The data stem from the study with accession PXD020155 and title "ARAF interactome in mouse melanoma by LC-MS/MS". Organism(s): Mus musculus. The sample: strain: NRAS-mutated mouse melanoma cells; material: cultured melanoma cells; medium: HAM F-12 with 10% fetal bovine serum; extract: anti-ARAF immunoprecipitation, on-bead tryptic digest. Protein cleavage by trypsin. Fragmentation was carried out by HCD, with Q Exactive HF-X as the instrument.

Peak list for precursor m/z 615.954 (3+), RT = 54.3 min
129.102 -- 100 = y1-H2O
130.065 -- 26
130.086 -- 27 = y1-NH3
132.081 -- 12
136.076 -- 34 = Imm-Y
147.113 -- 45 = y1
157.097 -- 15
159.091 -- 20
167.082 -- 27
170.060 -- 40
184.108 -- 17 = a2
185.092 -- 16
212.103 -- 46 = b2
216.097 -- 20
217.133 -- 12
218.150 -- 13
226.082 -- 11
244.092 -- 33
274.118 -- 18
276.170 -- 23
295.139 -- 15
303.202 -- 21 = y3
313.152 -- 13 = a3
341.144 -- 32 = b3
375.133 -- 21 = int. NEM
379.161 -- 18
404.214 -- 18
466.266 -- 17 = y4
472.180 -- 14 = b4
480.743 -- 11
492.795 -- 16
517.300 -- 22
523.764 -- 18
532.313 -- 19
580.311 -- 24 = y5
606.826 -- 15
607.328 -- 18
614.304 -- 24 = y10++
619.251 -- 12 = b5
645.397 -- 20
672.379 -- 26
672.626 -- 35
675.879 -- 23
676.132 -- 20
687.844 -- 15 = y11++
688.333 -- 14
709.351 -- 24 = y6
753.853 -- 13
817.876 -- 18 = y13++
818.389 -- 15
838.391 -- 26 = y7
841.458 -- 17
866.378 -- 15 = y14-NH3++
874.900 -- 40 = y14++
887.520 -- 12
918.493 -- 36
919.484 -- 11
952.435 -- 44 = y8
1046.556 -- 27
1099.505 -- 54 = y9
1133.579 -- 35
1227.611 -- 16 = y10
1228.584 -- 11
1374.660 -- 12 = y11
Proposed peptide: PNEMFKFNEENYGVK
Confidence: secure, 99%
Modifications: none
Molecular formula: C83H120N20O26S
Monoisotopic mass: 1844.8403 Da
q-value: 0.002
Protein match: Ataxin-2-like protein (Atxn2l, Q7TQH0)
Species: Mus musculus
Neutral mass: 1844.840 Da